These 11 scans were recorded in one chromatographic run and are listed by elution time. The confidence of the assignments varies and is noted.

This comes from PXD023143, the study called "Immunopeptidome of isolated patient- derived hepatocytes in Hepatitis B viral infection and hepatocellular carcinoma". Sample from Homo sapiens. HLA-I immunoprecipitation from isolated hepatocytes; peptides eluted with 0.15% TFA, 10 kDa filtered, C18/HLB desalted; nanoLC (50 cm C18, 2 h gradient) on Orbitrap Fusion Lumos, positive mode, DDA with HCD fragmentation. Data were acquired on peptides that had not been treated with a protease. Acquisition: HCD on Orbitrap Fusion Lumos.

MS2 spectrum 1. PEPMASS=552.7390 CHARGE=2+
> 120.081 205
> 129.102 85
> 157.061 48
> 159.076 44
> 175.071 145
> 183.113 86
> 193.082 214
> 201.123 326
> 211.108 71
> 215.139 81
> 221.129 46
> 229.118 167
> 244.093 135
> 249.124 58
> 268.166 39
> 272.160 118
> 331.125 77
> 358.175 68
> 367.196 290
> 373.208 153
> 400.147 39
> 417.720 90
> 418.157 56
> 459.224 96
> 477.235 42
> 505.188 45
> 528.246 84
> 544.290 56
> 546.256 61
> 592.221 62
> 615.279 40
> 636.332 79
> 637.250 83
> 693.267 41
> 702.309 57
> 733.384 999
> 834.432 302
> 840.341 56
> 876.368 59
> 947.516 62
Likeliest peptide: EVFTSSSSSSS
Assignment confidence: 0.90
Next best: none
Formula: C44H69N11O22; Backbone bonds with an ion: 3 of 10; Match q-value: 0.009; Residues the ladder does not order: E1-V2, F3-T4
Assigned peaks:
> 120.081 205 <Imm-F>
> 129.102 85 <none>
> 157.061 48 <none>
> 159.076 44 <none>
> 175.071 145 <y2-18>
> 183.113 86 <none>
> 193.082 214 <y2>
> 201.123 326 <a2>
> 211.108 71 <b2-18>
> 215.139 81 <none>
> 221.129 46 <none>
> 229.118 167 <b2>
> 244.093 135 <none>
> 249.124 58 <none>
> 268.166 39 <none>
> 272.160 118 <none>
> 331.125 77 <none>
> 358.175 68 <b3-18>
> 367.196 290 <none>
> 373.208 153 <none>
> 400.147 39 <none>
> 417.720 90 <none>
> 418.157 56 <none>
> 459.224 96 <b4-18>
> 477.235 42 <b4>
> 505.188 45 <none>
> 528.246 84 <none>
> 544.290 56 <none>
> 546.256 61 <b5-18>
> 592.221 62 <none>
> 615.279 40 <none>
> 636.332 79 <none>
> 637.250 83 <none>
> 693.267 41 <none>
> 702.309 57 <none>
> 733.384 999 <none>
> 834.432 302 <none>
> 840.341 56 <none>
> 876.368 59 <y9>
> 947.516 62 <none>

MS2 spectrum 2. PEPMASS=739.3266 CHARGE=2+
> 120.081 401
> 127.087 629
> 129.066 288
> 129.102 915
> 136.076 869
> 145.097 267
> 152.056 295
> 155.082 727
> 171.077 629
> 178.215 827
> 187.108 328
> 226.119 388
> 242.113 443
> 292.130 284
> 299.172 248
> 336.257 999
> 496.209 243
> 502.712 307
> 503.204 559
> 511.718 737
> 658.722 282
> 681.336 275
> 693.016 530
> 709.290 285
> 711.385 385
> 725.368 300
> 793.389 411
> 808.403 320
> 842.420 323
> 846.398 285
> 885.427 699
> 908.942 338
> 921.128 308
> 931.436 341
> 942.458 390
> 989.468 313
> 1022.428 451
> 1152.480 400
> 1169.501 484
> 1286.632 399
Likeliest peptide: no confident match

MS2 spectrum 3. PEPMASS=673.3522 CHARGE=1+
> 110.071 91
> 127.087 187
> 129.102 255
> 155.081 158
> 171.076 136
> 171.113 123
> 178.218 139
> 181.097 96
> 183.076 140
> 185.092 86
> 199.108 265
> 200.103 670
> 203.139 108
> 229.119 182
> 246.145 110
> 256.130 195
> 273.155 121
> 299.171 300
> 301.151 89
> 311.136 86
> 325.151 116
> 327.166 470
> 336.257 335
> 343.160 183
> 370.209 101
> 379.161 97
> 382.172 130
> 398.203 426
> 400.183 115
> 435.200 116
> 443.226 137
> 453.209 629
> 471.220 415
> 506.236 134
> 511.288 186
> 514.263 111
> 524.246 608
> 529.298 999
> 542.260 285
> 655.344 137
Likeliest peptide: GSPTGAAL
Assignment confidence: 0.85
Next best: DLGGGAAI [0.05]
Another sequence also explains some of the peaks.
Formula: C28H48N8O11; Backbone bonds with an ion: 5 of 7; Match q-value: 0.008; Residues the ladder does not order: G1-S2, P3-T4
Assigned peaks for the leading candidate:
> 110.071 91 <none>
> 127.087 187 <none>
> 129.102 255 <none>
> 155.081 158 <none>
> 171.076 136 <none>
> 171.113 123 <internal PT-28>
> 178.218 139 <none>
> 181.097 96 <internal PT-18>
> 183.076 140 <none>
> 185.092 86 <internal SP>
> 199.108 265 <internal PT>
> 200.103 670 <internal GAA>
> 203.139 108 <y2>
> 229.119 182 <none>
> 246.145 110 <none>
> 256.130 195 <internal PTG>
> 273.155 121 <none>
> 299.171 300 <none>
> 301.151 89 <internal TGAA>
> 311.136 86 <none>
> 325.151 116 <b4-18>
> 327.166 470 <internal PTGA>
> 336.257 335 <none>
> 343.160 183 <b4>
> 370.209 101 <none>
> 379.161 97 <none>
> 382.172 130 <b5-18>
> 398.203 426 <internal PTGAA>
> 400.183 115 <b5>
> 435.200 116 <none>
> 443.226 137 <a6>
> 453.209 629 <b6-18>
> 471.220 415 <b6>
> 506.236 134 <none>
> 511.288 186 <y6-18>
> 514.263 111 <a7>
> 524.246 608 <b7-18>
> 529.298 999 <y6>
> 542.260 285 <b7>
> 655.344 137 <precursor-18>

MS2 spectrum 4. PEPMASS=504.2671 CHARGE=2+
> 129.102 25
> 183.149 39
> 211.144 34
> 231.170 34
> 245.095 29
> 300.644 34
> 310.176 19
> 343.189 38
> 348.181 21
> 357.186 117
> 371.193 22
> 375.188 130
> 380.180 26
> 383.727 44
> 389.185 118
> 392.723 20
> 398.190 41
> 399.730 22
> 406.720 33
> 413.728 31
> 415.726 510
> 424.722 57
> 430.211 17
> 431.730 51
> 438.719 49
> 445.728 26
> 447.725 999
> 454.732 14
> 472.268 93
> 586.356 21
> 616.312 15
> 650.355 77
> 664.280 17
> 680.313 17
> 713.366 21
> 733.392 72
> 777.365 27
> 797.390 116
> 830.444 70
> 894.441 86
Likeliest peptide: MLANISM[Oxidation]LV
Assignment confidence: 0.45
Next best: another sequence or form [0.55]
Assigned peaks:
> 129.102 25 <none>
> 183.149 39 <none>
> 211.144 34 <none>
> 231.170 34 <y2>
> 245.095 29 <none>
> 300.644 34 <none>
> 310.176 19 <none>
> 343.189 38 <none>
> 348.181 21 <none>
> 357.186 117 <none>
> 371.193 22 <none>
> 375.188 130 <none>
> 380.180 26 <none>
> 383.727 44 <none>
> 389.185 118 <none>
> 392.723 20 <none>
> 398.190 41 <none>
> 399.730 22 <none>
> 406.720 33 <none>
> 413.728 31 <none>
> 415.726 510 <none>
> 424.722 57 <none>
> 430.211 17 <b4>
> 431.730 51 <none>
> 438.719 49 <none>
> 445.728 26 <none>
> 447.725 999 <none>
> 454.732 14 <none>
> 472.268 93 <precursor-64(2+)>
> 586.356 21 <none>
> 616.312 15 <none>
> 650.355 77 <none>
> 664.280 17 <none>
> 680.313 17 <none>
> 713.366 21 <b7-64>
> 733.392 72 <none>
> 777.365 27 <b7>
> 797.390 116 <none>
> 830.444 70 <none>
> 894.441 86 <none>

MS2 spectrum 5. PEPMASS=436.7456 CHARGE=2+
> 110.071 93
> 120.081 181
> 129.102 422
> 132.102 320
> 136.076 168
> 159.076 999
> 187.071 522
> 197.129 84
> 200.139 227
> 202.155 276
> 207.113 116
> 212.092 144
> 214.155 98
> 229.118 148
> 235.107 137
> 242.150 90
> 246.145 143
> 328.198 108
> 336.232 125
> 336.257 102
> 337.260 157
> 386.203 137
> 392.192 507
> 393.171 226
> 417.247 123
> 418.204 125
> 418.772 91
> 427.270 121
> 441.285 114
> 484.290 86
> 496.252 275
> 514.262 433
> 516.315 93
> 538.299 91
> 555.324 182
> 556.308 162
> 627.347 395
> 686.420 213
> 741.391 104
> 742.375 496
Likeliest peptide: DAAKQINI
Assignment confidence: 0.90
Next best: none
Formula: C37H65N11O13; Backbone bonds with an ion: 5 of 7; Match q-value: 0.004; Residues the ladder does not order: D1-A2, A3-K4
Assigned peaks:
> 110.071 93 <none>
> 120.081 181 <none>
> 129.102 422 <none>
> 132.102 320 <y1>
> 136.076 168 <none>
> 159.076 999 <a2>
> 187.071 522 <b2>
> 197.129 84 <none>
> 200.139 227 <internal AK>
> 202.155 276 <none>
> 207.113 116 <none>
> 212.092 144 <none>
> 214.155 98 <internal QI-28>
> 229.118 148 <y2-17>
> 235.107 137 <none>
> 242.150 90 <internal QI>
> 246.145 143 <y2>
> 328.198 108 <internal AKQ>
> 336.232 125 <none>
> 336.257 102 <none>
> 337.260 157 <none>
> 386.203 137 <b4>
> 392.192 507 <none>
> 393.171 226 <none>
> 417.247 123 <none>
> 418.204 125 <none>
> 418.772 91 <none>
> 427.270 121 <none>
> 441.285 114 <internal AKQI>
> 484.290 86 <internal KQIN>
> 496.252 275 <b5-18>
> 514.262 433 <b5>
> 516.315 93 <none>
> 538.299 91 <none>
> 555.324 182 <none>
> 556.308 162 <none>
> 627.347 395 <b6>
> 686.420 213 <y6>
> 741.391 104 <b7>
> 742.375 496 <none>

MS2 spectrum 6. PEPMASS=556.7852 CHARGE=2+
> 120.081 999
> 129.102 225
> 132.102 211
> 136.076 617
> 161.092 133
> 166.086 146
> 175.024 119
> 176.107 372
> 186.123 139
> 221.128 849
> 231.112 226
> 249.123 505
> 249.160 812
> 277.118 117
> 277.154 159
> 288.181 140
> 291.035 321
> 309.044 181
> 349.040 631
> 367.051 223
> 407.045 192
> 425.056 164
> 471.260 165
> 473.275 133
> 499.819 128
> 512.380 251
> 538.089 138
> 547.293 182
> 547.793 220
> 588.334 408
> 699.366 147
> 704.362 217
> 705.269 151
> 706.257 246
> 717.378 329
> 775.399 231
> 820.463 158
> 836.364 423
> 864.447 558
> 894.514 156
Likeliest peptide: FTFEGKLEAA
Assignment confidence: 0.90
Next best: none
Formula: C52H77N11O16; Backbone bonds with an ion: 4 of 9; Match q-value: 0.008; Residues the ladder does not order: F1-T2, G5-E8
Assigned peaks:
> 120.081 999 <Imm-F>
> 129.102 225 <none>
> 132.102 211 <none>
> 136.076 617 <none>
> 161.092 133 <y2>
> 166.086 146 <none>
> 175.024 119 <none>
> 176.107 372 <none>
> 186.123 139 <none>
> 221.128 849 <a2>
> 231.112 226 <b2-18>
> 249.123 505 <b2>
> 249.160 812 <none>
> 277.118 117 <none>
> 277.154 159 <none>
> 288.181 140 <none>
> 291.035 321 <none>
> 309.044 181 <none>
> 349.040 631 <none>
> 367.051 223 <none>
> 407.045 192 <none>
> 425.056 164 <none>
> 471.260 165 <none>
> 473.275 133 <none>
> 499.819 128 <none>
> 512.380 251 <none>
> 538.089 138 <none>
> 547.293 182 <none>
> 547.793 220 <none>
> 588.334 408 <y6>
> 699.366 147 <y7-18>
> 704.362 217 <none>
> 705.269 151 <none>
> 706.257 246 <none>
> 717.378 329 <y7>
> 775.399 231 <none>
> 820.463 158 <none>
> 836.364 423 <none>
> 864.447 558 <y8>
> 894.514 156 <none>

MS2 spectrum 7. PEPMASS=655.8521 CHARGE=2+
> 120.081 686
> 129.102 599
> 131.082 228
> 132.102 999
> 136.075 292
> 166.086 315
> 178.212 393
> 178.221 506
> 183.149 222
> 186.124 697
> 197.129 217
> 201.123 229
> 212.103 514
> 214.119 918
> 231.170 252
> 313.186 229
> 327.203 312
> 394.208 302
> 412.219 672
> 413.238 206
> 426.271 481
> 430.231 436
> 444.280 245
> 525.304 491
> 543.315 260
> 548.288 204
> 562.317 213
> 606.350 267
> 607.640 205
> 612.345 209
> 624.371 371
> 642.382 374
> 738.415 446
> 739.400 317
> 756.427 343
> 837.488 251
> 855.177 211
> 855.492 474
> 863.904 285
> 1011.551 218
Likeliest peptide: unknown

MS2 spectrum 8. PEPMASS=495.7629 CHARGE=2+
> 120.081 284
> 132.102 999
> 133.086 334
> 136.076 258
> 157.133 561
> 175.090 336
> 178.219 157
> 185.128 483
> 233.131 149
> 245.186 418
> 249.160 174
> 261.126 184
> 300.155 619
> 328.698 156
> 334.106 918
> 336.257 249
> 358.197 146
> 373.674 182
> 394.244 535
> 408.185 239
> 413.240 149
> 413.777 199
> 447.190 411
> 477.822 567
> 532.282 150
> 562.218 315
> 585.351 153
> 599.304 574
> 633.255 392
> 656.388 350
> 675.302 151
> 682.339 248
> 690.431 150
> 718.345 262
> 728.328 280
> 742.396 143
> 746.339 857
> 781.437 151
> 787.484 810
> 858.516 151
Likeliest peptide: IADLGEM[Oxidation]IL
Assignment confidence: 0.95
Next best: none
Formula: C43H75N9O15S; Backbone bonds with an ion: 6 of 8; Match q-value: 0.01; Residues the ladder does not order: I1-A2, G5-E6
Assigned peaks:
> 120.081 284 <none>
> 132.102 999 <y1>
> 133.086 334 <none>
> 136.076 258 <none>
> 157.133 561 <a2>
> 175.090 336 <none>
> 178.219 157 <none>
> 185.128 483 <b2>
> 233.131 149 <none>
> 245.186 418 <y2>
> 249.160 174 <none>
> 261.126 184 <none>
> 300.155 619 <b3>
> 328.698 156 <none>
> 334.106 918 <internal GEM[Oxidation]>
> 336.257 249 <none>
> 358.197 146 <none>
> 373.674 182 <none>
> 394.244 535 <none>
> 408.185 239 <none>
> 413.240 149 <b4>
> 413.777 199 <none>
> 447.190 411 <internal LGEM[Oxidation]>
> 477.822 567 <none>
> 532.282 150 <none>
> 562.218 315 <none>
> 585.351 153 <none>
> 599.304 574 <b6>
> 633.255 392 <none>
> 656.388 350 <none>
> 675.302 151 <none>
> 682.339 248 <b7-64>
> 690.431 150 <none>
> 718.345 262 <a7>
> 728.328 280 <b7-18>
> 742.396 143 <y7-64>
> 746.339 857 <b7>
> 781.437 151 <none>
> 787.484 810 <none>
> 858.516 151 <none>

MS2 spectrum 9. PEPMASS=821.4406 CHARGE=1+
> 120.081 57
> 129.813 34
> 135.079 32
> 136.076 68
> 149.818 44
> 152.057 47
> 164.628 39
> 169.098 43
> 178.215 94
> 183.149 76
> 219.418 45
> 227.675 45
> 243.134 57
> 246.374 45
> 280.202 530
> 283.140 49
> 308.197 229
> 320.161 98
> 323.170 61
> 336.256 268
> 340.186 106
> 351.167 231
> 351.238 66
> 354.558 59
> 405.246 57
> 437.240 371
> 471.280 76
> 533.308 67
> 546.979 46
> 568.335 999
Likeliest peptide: [Gln->pyro-Glu]-QAAPPIEL
Assignment confidence: 0.70
Next best: another sequence or form [0.30]
Assigned peaks:
> 120.081 57 <none>
> 129.813 34 <none>
> 135.079 32 <none>
> 136.076 68 <none>
> 149.818 44 <none>
> 152.057 47 <none>
> 164.628 39 <none>
> 169.098 43 <none>
> 178.215 94 <none>
> 183.149 76 <none>
> 219.418 45 <none>
> 227.675 45 <none>
> 243.134 57 <y2-18>
> 246.374 45 <none>
> 280.202 530 <none>
> 283.140 49 <none>
> 308.197 229 <internal PPI>
> 320.161 98 <none>
> 323.170 61 <a4>
> 336.256 268 <none>
> 340.186 106 <internal PIE>
> 351.167 231 <b4>
> 351.238 66 <none>
> 354.558 59 <none>
> 405.246 57 <none>
> 437.240 371 <internal PPIE>
> 471.280 76 <y4>
> 533.308 67 <none>
> 546.979 46 <none>
> 568.335 999 <y5>

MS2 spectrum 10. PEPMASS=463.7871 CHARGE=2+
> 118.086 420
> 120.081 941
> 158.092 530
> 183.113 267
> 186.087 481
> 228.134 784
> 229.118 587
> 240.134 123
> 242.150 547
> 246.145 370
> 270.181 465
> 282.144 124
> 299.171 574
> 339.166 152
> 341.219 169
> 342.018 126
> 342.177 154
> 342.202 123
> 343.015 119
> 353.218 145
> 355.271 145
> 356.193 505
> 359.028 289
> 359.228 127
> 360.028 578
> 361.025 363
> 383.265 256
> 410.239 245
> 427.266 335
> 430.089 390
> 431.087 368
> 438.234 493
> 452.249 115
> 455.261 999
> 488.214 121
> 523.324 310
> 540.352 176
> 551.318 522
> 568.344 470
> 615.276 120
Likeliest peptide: NALGVILQV
Assignment confidence: 0.98
Next best: none
Formula: C42H75N11O12; Backbone bonds with an ion: 7 of 8; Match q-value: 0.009; Residues the ladder does not order: N1-A2
Assigned peaks:
> 118.086 420 <y1>
> 120.081 941 <none>
> 158.092 530 <a2>
> 183.113 267 <none>
> 186.087 481 <b2>
> 228.134 784 <y2-18>
> 229.118 587 <y2-17>
> 240.134 123 <none>
> 242.150 547 <internal LQ>
> 246.145 370 <y2>
> 270.181 465 <internal LGV>
> 282.144 124 <b3-17>
> 299.171 574 <b3>
> 339.166 152 <b4-17>
> 341.219 169 <y3-18>
> 342.018 126 <none>
> 342.177 154 <none>
> 342.202 123 <y3-17>
> 343.015 119 <none>
> 353.218 145 <none>
> 355.271 145 <none>
> 356.193 505 <b4>
> 359.028 289 <none>
> 359.228 127 <y3>
> 360.028 578 <none>
> 361.025 363 <none>
> 383.265 256 <internal LGVI>
> 410.239 245 <none>
> 427.266 335 <a5>
> 430.089 390 <none>
> 431.087 368 <none>
> 438.234 493 <b5-17>
> 452.249 115 <none>
> 455.261 999 <b5>
> 488.214 121 <none>
> 523.324 310 <none>
> 540.352 176 <a6>
> 551.318 522 <b6-17>
> 568.344 470 <b6>
> 615.276 120 <none>

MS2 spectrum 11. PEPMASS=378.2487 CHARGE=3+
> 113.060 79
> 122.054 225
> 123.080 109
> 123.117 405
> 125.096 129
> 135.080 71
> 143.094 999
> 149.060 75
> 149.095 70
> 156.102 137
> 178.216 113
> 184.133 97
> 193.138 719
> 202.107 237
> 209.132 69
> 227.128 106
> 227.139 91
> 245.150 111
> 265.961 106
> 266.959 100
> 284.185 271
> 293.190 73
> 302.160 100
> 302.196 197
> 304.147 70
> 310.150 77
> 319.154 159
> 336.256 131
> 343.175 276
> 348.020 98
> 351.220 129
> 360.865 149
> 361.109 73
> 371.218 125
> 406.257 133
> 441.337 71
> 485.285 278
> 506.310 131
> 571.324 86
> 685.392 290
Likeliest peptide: not identified